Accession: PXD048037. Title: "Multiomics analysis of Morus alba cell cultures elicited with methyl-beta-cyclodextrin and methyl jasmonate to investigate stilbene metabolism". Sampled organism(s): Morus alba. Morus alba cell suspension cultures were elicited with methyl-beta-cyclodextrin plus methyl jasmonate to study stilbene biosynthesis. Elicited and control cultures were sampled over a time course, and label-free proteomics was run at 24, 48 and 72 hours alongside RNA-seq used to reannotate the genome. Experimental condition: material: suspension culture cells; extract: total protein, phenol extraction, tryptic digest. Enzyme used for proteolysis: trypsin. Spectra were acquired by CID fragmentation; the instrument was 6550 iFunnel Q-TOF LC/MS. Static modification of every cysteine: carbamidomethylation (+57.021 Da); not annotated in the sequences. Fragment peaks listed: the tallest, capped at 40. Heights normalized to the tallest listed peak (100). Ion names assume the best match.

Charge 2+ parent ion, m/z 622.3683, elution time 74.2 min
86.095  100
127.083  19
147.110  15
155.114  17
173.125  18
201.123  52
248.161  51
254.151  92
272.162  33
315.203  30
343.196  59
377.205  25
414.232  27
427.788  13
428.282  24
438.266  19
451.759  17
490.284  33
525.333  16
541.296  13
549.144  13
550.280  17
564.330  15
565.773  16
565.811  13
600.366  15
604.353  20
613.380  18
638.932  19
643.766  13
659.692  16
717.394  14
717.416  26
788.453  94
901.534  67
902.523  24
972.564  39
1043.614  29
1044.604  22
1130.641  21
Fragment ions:
147.110,y1 +K
248.161,y2 +T
377.205,y3 +E
490.284,y4 +L
717.416,y6 +NI
788.453,y7 +A
901.534,y8 +I
972.564,y9 +A
1043.614,y10 +A
1130.641,y11 +S
201.123,b2 +LS
272.162,b3 +A
343.196,b4 +A
254.151,b3-H2O
438.266,b5-H2O
315.203,a4
86.095,immonium L/I
Candidate peptides:
1. LSAAIANILETK 99%
Modified residues: none | Molecular formula: C55H98N14O18 | Precursor error: +3.0 ppm | Matched intensity: 66% | Protein match: Macrophage migration inhibitory factor-like protein (L484_009492, W9RBD8) | Observed mass: 1242.722 Da